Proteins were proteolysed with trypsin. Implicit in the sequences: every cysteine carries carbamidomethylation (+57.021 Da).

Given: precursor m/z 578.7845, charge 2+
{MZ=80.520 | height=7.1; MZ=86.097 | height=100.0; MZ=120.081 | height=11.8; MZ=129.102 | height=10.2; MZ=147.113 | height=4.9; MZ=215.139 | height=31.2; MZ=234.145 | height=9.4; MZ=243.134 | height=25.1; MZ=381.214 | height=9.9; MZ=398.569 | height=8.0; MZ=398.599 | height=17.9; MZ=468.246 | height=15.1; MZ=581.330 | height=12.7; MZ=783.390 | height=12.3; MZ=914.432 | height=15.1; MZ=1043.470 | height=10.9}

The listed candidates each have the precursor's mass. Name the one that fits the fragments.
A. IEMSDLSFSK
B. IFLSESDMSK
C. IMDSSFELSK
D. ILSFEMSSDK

The peptide is IEMSDLSFSK (A). Count the b and y ions that match: 9 for A, 3 for B, 3 for C and 2 for D.

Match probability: 90%
What each peak is: immonium L/I (86.097) | immonium F (120.081) | y1-H2O (129.102) | y1 (147.113) | a2 (215.139) | y2 (234.145) | b2 (243.134) | y3 (381.214) | y4 (468.246) | y5 (581.330) | y7 (783.390) | y8 (914.432) | y9 (1043.470)